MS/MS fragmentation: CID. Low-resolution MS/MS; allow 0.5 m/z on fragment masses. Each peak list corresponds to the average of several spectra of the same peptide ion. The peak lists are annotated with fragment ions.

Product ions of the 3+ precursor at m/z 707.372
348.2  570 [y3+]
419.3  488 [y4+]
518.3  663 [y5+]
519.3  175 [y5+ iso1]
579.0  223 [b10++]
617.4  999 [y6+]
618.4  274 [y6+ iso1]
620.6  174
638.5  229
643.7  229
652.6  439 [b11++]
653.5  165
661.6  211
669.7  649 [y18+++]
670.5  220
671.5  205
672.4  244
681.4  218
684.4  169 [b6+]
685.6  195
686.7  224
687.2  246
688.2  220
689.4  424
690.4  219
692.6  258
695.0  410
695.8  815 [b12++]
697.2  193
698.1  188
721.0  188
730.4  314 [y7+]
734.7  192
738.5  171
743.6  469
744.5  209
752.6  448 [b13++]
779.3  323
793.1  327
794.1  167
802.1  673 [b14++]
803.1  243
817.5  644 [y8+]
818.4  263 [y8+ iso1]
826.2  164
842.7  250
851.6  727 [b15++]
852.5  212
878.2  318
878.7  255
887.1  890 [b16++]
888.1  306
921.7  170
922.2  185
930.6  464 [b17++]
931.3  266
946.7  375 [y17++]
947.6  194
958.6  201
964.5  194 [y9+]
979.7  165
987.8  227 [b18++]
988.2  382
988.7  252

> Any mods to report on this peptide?
No, none to report.

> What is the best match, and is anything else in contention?
#1 LDVDKLNGDWFSIVVASNK (confidence 0.99)

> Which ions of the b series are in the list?
b6, b10, b11, b12, b13, b14, b15, b16, b17 and b18.

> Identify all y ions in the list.
y3, y4, y5, y6, y7, y8, y9, y17 and y18.